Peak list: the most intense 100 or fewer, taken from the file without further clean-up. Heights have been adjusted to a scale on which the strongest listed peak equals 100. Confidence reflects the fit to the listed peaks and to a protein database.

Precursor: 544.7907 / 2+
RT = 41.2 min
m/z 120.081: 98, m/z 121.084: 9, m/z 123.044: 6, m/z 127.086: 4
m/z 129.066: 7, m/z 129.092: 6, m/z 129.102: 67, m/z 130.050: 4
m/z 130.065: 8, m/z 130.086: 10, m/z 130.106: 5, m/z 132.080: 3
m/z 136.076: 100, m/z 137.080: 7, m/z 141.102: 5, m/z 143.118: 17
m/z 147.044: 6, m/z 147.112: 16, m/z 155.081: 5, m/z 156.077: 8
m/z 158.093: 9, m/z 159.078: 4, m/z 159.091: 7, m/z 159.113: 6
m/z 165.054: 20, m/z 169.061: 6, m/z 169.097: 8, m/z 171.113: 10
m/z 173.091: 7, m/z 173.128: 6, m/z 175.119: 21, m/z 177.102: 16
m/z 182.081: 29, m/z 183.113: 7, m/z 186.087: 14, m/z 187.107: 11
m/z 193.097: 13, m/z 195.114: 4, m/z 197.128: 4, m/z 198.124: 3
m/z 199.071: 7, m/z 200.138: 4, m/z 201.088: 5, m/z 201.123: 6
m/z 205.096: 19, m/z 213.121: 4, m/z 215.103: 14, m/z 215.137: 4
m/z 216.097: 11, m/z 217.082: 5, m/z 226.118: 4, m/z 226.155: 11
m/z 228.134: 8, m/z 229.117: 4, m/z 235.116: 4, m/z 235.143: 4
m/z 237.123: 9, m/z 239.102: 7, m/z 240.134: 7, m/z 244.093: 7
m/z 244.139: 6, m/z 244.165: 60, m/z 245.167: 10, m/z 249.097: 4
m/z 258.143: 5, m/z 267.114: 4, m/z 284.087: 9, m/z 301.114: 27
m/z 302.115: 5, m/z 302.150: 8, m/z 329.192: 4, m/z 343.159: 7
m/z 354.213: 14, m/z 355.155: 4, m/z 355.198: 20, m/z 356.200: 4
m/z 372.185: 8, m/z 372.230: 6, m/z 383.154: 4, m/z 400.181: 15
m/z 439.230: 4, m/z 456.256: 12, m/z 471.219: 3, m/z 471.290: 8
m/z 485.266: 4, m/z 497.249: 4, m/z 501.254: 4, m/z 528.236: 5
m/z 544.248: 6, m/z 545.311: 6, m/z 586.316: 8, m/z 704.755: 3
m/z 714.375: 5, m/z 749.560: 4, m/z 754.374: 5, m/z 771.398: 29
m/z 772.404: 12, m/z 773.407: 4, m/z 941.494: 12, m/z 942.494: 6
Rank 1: FGIGQDVQPK [99%]
Mods: none; Calculated mass: 1087.5662 Da; Share of listed intensity explained: 46%; Termini: one end was not made by the enzyme
Marked peaks: 120.081: imm F, 129.102: y(1)-H2O, 244.165: y(2), 771.398: y(7), 301.114: int. GQD, 355.198: y(3)-NH3, 205.096: b(2), 177.102: a(2), 147.112: y(1), 400.181: int. GQDV, 354.213: y(3)-H2O, 772.404: y(7) isotope, 941.494: y(9), 226.155: y(2)-H2O, 245.167: y(2) isotope, 130.086: y(1)-NH3, 121.084: imm F isotope, 586.316: y(5), 471.290: y(4), 228.134: int. GIG, 343.159: int. QDV, 942.494: y(9) isotope, 714.375: y(6), 754.374: y(7)-NH3, 302.115: int. GQD isotope, 356.200: y(3)-NH3 isotope, 773.407: y(7) 2nd isotope, 471.219: int. QDVQ

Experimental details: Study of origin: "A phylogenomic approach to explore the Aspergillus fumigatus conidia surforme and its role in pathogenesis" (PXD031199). Conditions of this sample: material: conidial surface peptides (trypsin shaving); medium: potato dextrose agar. Protein digestion was performed with trypsin. Instrument used: Q Exactive HF.